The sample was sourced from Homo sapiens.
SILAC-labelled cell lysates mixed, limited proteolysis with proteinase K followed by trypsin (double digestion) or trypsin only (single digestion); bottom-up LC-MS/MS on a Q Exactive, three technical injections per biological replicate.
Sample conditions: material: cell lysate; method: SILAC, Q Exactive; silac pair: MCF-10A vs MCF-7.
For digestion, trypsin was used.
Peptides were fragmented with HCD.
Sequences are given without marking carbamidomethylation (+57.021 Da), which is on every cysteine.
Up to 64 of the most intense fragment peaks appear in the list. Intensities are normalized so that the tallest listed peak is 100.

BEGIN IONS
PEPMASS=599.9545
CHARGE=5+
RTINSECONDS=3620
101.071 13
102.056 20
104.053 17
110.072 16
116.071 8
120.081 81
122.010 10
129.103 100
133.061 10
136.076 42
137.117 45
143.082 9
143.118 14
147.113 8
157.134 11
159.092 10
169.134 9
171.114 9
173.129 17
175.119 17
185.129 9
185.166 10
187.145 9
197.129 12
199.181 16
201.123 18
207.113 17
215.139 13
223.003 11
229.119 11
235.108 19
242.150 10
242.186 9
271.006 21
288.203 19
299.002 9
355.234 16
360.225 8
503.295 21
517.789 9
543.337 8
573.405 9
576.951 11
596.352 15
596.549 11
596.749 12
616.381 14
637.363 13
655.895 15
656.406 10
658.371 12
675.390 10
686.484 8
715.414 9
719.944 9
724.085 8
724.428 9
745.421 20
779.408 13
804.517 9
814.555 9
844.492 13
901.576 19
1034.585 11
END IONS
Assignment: DLRGKKKEELLKQLDDLKVELSQLR selected as M+1
Assignment confidence: 0.90
Other candidates: -
PTMs: none
Formula: C131H232N38O41
Matched intensity: 26%
Bond coverage: 11 of 24
From protein: Large ribosomal subunit protein uL29 (RPL35, P42766)
Measured neutral mass: 2994.736 Da (M+1 peak)
Residues whose order the peaks leave open: D1-L2, R3-L11, Q13-L14, L17-K18, S22-Q23
Peak assignments: 101.071 (imm(Q)), 102.056 (imm(E)), 175.119 (y1), 201.123 (a2), 229.119 (b2), 288.203 (y2), 503.295 (y4), 543.337 (y9²⁺), 596.352 (precursor-NH3⁵⁺), 596.549 (precursor-NH3⁵⁺+i), 596.749 (precursor-NH3⁵⁺+2i), 616.381 (y5), 637.363 (b16³⁺), 655.895 (b11²⁺), 658.371 (y11²⁺), 719.944 (b12²⁺), 745.421 (y6), 844.492 (y7)